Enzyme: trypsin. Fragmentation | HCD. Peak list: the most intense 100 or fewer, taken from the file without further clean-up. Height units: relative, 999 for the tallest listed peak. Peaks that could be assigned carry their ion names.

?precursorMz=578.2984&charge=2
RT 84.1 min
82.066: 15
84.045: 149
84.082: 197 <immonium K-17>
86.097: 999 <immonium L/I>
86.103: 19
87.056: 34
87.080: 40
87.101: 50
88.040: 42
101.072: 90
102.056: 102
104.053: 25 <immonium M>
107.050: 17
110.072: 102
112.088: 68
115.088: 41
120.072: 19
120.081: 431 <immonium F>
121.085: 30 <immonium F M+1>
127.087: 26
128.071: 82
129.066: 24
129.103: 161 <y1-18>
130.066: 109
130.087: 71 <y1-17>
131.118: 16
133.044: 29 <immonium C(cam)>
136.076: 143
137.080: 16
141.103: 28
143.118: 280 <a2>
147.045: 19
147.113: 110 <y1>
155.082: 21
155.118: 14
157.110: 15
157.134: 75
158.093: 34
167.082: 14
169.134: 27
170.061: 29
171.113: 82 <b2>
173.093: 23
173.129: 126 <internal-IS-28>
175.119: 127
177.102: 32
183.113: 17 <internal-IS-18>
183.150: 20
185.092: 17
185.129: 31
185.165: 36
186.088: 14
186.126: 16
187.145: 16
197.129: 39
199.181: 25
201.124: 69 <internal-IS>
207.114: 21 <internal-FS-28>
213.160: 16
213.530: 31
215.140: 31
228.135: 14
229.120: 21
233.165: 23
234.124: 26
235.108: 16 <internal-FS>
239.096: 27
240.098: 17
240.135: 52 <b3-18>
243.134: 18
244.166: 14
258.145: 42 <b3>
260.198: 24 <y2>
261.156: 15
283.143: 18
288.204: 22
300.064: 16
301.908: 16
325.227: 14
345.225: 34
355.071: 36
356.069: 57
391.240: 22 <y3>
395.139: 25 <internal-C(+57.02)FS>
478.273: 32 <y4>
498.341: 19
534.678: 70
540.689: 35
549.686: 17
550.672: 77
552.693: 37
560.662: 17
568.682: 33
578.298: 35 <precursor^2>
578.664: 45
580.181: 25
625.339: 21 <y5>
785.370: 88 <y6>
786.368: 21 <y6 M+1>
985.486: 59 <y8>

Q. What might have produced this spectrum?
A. GISIC(+57.02)FSMLK (prob. 0.99)

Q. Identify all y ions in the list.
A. y1, y2, y3, y4, y5, y6 and y8.